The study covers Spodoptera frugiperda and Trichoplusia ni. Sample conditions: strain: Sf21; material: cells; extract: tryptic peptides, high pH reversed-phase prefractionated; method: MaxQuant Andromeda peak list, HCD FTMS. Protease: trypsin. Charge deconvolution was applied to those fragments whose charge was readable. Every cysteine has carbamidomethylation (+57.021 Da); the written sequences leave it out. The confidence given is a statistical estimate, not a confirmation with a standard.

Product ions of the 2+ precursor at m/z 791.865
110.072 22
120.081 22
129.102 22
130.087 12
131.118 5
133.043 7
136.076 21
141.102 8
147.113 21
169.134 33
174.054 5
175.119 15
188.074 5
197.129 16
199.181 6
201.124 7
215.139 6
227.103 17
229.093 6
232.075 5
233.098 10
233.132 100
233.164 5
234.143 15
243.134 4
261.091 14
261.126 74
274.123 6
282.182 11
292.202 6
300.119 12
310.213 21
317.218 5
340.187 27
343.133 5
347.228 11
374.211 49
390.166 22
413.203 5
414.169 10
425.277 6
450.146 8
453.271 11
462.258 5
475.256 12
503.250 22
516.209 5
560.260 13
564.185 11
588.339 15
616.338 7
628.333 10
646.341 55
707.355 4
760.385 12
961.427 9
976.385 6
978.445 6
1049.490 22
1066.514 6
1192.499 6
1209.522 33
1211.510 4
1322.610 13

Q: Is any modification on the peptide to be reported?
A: Yes, as follows: oxidation on M1 and dioxidation on W6.

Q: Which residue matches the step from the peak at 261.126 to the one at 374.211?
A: The two peaks differ by 113.085; this matches leucine or isoleucine (L/I), residue mass 113.084.

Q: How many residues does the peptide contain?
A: Its length is 13 residues.

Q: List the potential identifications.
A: M[Oxidation]LICAW[Dioxidation]NPSDLSK
Probability: 90%

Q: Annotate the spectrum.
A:
m/z 129.10: y(1)-H2O
m/z 130.09: y(1)-NH3
m/z 133.04: imm. C(cam)
m/z 147.11: y(1)
m/z 197.13: b(2)-CH4SO
m/z 201.12: int. LS
m/z 232.08: int. CA
m/z 233.13: a(2)
m/z 234.14: y(2)
m/z 261.13: b(2)
m/z 274.12: int. IC
m/z 300.12: int. PSD
m/z 310.21: b(3)-CH4SO
m/z 347.23: y(3)
m/z 374.21: b(3)
m/z 413.20: int. PSDL
m/z 450.15: int. CAW[Dioxidation]
m/z 462.26: y(4)
m/z 564.19: int. CAW[Dioxidation]N
m/z 628.33: y(6)-H2O
m/z 646.34: y(6)
m/z 760.39: y(7)
m/z 961.43: y(8)-NH3
m/z 978.45: y(8)
m/z 1049.49: y(9)
m/z 1192.50: y(10)-NH3
m/z 1209.52: y(10)
m/z 1322.61: y(11)

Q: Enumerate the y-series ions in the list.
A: y1, y2, y3, y4, y6, y7, y8, y9, y10 and y11.

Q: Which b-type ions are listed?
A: b2 and b3.